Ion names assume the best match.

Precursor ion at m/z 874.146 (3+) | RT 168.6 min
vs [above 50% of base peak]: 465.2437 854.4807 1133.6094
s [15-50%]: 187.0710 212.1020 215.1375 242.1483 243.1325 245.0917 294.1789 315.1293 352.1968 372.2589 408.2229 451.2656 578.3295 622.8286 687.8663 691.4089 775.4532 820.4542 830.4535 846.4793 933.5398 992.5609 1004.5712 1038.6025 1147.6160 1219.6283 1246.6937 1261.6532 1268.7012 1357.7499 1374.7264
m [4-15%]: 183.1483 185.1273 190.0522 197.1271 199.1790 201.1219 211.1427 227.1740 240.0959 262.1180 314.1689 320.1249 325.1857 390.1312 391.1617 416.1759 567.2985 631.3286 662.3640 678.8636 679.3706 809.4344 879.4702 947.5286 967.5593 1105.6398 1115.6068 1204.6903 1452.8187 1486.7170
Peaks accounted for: y2 +FK at 294.18; y3 +N at 408.22; y4 +G at 465.24; y5 +L at 578.33; y6 +L at 691.41; y7 +E at 820.45; y8 +L at 933.54; y11 +LEA at 1246.69; b2 +TI at 215.14; b3 +H at 352.20; b4 +V at 451.27; b6 +PN at 662.36; b7 +I at 775.45; b8 +A at 846.48; b9 +T at 947.53; b11 +GE at 1133.61; b11²⁺ at 567.30; b12 +Q at 1261.65; b12²⁺ at 631.33; b13 +L at 1374.73; b13²⁺ at 687.87; y10-H2O at 1115.61; y16-NH3²⁺ at 879.47; b2-H2O at 197.13; b13-H2O²⁺ at 678.86; int(IA) at 185.13; int(GE) at 187.07; int(LL-CO) at 199.18; int(PN) at 212.10; int(LL) at 227.17; int(QL) at 242.15; int(LE) at 243.13; int(NF) at 262.12; int(LEA) at 314.17; int(GEQ) at 315.13; int(PNI) at 325.19; int(TGEQ) at 416.18; b13-H2O²⁺ 13C at 679.37
Sequence: TIHVPNIATGEQLLEALELLGNFK
How sure: very high, 99%
Molecular formula: C119H194N30O36
Protein match: Vesicle-fusing ATPase (Nsf, P46460)
Neutral mass: 2619.416 Da
Cleavage: one end was not made by the enzyme

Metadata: Organism of origin: Mus musculus. The sample: genotype: wild type. Protease: trypsin. Data were collected with HCD fragmentation on Q Exactive Plus.